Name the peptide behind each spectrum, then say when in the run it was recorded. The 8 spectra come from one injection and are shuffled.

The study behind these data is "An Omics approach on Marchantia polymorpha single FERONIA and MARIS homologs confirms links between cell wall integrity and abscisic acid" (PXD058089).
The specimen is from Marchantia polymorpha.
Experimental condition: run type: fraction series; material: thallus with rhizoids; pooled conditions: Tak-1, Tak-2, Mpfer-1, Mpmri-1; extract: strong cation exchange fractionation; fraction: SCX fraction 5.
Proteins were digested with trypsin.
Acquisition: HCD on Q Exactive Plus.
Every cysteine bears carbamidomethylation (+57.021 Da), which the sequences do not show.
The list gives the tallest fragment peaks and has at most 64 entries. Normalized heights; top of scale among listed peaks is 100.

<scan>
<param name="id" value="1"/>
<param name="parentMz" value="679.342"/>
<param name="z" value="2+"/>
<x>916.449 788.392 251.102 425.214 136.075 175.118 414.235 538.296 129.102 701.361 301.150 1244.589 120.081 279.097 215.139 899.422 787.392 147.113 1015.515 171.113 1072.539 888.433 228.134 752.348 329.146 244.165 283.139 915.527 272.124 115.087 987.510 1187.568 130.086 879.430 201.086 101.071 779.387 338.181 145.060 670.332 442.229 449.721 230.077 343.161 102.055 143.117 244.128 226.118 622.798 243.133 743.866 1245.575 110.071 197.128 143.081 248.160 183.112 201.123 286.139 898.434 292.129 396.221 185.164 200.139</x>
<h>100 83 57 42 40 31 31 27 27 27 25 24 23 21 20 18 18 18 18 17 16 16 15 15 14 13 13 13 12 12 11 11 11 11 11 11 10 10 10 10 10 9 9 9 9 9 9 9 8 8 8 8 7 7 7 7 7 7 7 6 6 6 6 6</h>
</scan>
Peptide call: LGN[Deamidated]GVQSYISYR
How sure: near certain, 99%
Fragment ions: immonium Q (101.071), immonium Y (136.075), a2 (143.117), b2 (171.113), y1 (175.118), int(IS-H2O) (183.112), int(VQ-CO) (200.139), int(IS) (201.123), int(VQ) (228.134), int(GN[Deamidated]G) (230.077), int(SY) (251.102), int(N[Deamidated]GV) (272.124), b3 (286.139), int(GN[Deamidated]GV) (329.146), y2 (338.181), b4 (343.161), a5 (414.235), y3 (425.214), b5 (442.229), y7-H2O²⁺ (449.721), y4 (538.296), y11²⁺ (622.798), precursor-H2O²⁺ (670.332), y5 (701.361), y6 (788.392), y7-H2O (898.434), y7-NH3 (899.422), y7 (916.449), y8 (1015.515), y9 (1072.539), y10 (1187.568), y11 (1244.589)
Retention time: 72.5 min

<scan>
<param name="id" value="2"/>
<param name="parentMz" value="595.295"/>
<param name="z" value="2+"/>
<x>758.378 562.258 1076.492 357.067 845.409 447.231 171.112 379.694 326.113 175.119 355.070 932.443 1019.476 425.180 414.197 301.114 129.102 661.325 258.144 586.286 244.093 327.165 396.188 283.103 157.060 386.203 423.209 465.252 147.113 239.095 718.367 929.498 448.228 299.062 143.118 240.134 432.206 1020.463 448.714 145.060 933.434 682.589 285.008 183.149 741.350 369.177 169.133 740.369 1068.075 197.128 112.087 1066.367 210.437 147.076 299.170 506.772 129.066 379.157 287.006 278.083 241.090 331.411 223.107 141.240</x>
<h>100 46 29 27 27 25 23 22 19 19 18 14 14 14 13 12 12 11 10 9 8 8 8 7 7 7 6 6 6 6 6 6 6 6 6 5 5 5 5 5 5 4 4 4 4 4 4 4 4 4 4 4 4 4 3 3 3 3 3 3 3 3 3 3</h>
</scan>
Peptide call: IGSSSPVN[Deamidated]GNTR
How sure: near certain, 99%
Fragment ions: immonium R-NH3 (112.087), a2 (143.118), int(GS) (145.060), int(PV-CO) (169.133), b2 (171.112), y1 (175.119), int(PV) (197.128), b3-H2O (240.134), b3 (258.144), b4-H2O (327.165), int(PVN[Deamidated]G) (369.177), y7²⁺ (379.694), b5-H2O (414.197), y8²⁺ (423.209), b5 (432.206), y4 (447.231), y5 (562.258), precursor-H2O²⁺ (586.286), y6 (661.325), y7-H2O (740.369), y7-NH3 (741.350), y7 (758.378), y8 (845.409), y9 (932.443), y10 (1019.476), y11 (1076.492)
Retention time: 23.6 min

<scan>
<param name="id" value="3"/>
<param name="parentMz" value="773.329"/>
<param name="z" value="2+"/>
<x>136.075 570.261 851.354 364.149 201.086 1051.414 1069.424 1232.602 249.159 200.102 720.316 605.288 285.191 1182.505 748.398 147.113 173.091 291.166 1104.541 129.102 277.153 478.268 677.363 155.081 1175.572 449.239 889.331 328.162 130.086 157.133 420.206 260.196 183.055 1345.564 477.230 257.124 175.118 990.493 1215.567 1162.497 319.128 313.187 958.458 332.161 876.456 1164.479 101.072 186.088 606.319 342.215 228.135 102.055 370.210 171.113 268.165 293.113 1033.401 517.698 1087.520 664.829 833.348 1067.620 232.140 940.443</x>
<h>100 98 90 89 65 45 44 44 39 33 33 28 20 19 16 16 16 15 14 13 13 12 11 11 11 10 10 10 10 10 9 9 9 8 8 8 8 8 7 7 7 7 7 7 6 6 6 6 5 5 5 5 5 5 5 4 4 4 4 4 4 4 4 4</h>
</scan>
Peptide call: AEYIW[Dioxidation]MDGQEGSK
How sure: very likely, 90%
Fragment ions: immonium Q (101.072), immonium E (102.055), y1-H2O (129.102), y1-NH3 (130.086), immonium Y (136.075), y1 (147.113), a2 (173.091), int(GQ) (186.088), b2 (201.086), int(YI-CO) (249.159), int(YI) (277.153), y3 (291.166), int(EY) (293.113), int(IW[Dioxidation]) (332.161), b3 (364.149), y4 (420.206), a4 (449.239), b4 (477.230), y6 (605.288), y7 (720.316), y8-H2O (833.348), y8 (851.354), y9-H2O (1051.414), y9 (1069.424), y10 (1182.505), y11 (1345.564)
Retention time: 52.0 min

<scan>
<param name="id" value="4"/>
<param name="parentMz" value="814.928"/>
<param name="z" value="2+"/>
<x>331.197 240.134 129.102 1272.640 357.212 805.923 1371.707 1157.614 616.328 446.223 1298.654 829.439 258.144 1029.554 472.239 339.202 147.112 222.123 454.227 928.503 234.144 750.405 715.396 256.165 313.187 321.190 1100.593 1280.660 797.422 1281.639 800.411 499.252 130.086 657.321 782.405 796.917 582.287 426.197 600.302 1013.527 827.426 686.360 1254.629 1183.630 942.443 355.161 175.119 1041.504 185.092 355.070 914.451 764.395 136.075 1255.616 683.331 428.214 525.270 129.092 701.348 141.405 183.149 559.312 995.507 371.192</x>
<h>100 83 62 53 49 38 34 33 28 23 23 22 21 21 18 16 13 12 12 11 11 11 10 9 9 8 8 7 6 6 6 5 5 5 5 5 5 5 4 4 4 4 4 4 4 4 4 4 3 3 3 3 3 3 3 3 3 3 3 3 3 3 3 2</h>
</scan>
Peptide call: EKVN[Deamidated]GATVNVGIDPSK
How sure: near certain, 99%
Fragment ions: y1-H2O (129.102), y1-NH3 (130.086), y1 (147.112), int(PS) (185.092), y2 (234.144), b2-H2O (240.134), b2 (258.144), y3-H2O (313.187), y3 (331.197), b3-H2O (339.202), b3 (357.212), y4-H2O (428.214), y4 (446.223), b4-H2O (454.227), b4 (472.239), y5 (559.312), b6-H2O (582.287), b6 (600.302), y6 (616.328), b7-H2O (683.331), y14²⁺ (686.360), b7 (701.348), y7 (715.396), y15²⁺ (750.405), b8-H2O (782.405), b8 (800.411), precursor-H2O²⁺ (805.923), y8 (829.439), b9 (914.451), y9 (928.503), b10-H2O (995.507), b10 (1013.527), y10 (1029.554), y11 (1100.593), y12 (1157.614), b12 (1183.630), y13-H2O (1254.629), y13-NH3 (1255.616), y13 (1272.640), b13-NH3 (1281.639), b13 (1298.654), y14 (1371.707)
Retention time: 51.6 min

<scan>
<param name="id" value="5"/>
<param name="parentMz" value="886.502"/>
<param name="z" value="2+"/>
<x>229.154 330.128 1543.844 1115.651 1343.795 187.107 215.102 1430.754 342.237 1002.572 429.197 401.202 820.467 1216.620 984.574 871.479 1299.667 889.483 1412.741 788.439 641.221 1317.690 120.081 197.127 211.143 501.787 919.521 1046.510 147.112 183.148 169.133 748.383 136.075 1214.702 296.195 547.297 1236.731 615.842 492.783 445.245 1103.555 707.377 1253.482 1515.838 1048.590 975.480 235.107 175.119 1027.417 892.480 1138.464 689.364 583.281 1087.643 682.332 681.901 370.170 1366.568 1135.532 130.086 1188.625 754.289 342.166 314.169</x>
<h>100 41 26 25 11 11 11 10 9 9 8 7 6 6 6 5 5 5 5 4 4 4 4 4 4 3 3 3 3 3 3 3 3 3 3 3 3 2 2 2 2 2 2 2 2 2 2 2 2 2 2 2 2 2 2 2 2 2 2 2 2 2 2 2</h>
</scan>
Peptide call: DVDVPVVGGHAGITILPL
How sure: near certain, 98%
Fragment ions: int(VP-CO) (169.133), a2 (187.107), int(VP) (197.127), y2-H2O (211.143), b2 (215.102), y2 (229.154), int(VPV) (296.195), int(VDV) (314.169), b3 (330.128), y3 (342.237), a4 (401.202), b4 (429.197), int(PVVGGH) (547.297), b10 (975.480), b11 (1046.510), b12 (1103.555), a13 (1188.625), b13 (1216.620), b14-H2O (1299.667), b14 (1317.690), y14 (1343.795), b15-H2O (1412.741), b15 (1430.754), a16 (1515.838), b16 (1543.844)
Retention time: 96.6 min

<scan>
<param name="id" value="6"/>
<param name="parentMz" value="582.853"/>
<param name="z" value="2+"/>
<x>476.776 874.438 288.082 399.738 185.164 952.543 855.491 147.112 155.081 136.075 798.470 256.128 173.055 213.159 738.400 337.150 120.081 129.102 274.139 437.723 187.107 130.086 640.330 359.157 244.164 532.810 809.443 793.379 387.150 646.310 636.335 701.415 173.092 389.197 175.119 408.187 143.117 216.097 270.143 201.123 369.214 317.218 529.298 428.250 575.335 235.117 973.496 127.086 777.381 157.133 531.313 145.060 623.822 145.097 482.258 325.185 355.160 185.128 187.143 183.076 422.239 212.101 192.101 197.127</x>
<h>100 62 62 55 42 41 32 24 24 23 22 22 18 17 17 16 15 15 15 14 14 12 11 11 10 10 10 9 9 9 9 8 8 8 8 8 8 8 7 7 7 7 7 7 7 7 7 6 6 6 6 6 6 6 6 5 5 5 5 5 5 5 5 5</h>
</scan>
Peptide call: VIPGPGIVDGLK
How sure: near certain, 99%
Fragment ions: y1-H2O (129.102), y1-NH3 (130.086), y1 (147.112), a2 (185.164), int(GPG) (212.101), b2 (213.159), y3 (317.218), int(GPGI) (325.185), y8²⁺ (399.738), int(PGPGI) (422.239), y9²⁺ (428.250), y10²⁺ (476.776), int(PGIVD) (482.258), y5 (531.313), y7 (701.415), y8 (798.470), y9 (855.491), y10 (952.543)
Retention time: 76.7 min

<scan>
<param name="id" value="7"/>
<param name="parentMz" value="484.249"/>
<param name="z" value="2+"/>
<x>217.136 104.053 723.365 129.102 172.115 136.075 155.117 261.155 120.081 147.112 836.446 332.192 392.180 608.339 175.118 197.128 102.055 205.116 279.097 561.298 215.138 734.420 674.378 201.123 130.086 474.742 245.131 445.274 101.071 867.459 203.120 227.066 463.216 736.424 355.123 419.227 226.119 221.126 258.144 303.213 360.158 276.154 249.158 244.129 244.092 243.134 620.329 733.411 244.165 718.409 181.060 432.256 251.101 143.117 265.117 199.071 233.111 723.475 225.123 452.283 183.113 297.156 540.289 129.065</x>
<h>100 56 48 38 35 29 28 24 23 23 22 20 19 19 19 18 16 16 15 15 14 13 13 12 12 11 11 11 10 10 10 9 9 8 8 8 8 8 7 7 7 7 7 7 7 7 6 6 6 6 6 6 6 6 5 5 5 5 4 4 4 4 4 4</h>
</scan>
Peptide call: MLDYLANK
How sure: near certain, 99%
Fragment ions: immonium M (104.053), y1-H2O (129.102), y1-NH3 (130.086), immonium Y (136.075), y1 (147.112), a2 (217.136), y2-NH3 (244.129), b2 (245.131), int(DY-CO) (251.101), y2 (261.155), int(DY) (279.097), y3 (332.192), b3 (360.158), int(LDY) (392.180), y4 (445.274), int(DYLA) (463.216), y5 (608.339), y6 (723.365), y7 (836.446)
Retention time: 54.5 min

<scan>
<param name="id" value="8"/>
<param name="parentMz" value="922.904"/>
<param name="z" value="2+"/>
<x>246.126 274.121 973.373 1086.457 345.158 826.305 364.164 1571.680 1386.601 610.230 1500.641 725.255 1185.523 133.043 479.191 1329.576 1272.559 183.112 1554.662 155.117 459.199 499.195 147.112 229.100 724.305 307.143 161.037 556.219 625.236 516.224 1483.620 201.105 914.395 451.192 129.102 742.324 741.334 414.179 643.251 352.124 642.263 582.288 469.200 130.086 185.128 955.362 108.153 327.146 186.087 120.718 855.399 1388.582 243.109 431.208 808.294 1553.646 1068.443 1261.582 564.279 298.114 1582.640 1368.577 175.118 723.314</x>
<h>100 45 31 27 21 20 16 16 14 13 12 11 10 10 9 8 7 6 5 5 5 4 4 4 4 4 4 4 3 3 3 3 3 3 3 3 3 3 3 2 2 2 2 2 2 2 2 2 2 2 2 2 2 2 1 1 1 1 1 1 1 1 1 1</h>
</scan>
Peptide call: CIANGGSVLFTDMDGCK
How sure: near certain, 99%
Fragment ions: y1-H2O (129.102), y1-NH3 (130.086), a1 (133.043), y1 (147.112), int(IA) (185.128), int(AN) (186.087), int(ANG) (243.109), a2 (246.126), b2 (274.121), y2 (307.143), b3-H2O (327.146), b3 (345.158), y3 (364.164), a4 (431.208), b4 (459.199), y4 (479.191), b5-NH3 (499.195), b5 (516.224), b6-NH3 (556.219), y5 (610.230), b7-H2O (642.263), b7-NH3 (643.251), y6 (725.255), b8-H2O (741.334), b8-NH3 (742.324), y7-H2O (808.294), y7 (826.305), b9-NH3 (855.399), precursor-NH3²⁺ (914.395), y8-H2O (955.362), y8 (973.373), y9-H2O (1068.443), y9 (1086.457), y10 (1185.523), y11 (1272.559), y12 (1329.576), y13-H2O (1368.577), y13 (1386.601), y14-NH3 (1483.620), y14 (1500.641), y15-NH3 (1554.662), y15 (1571.680)
Retention time: 78.8 min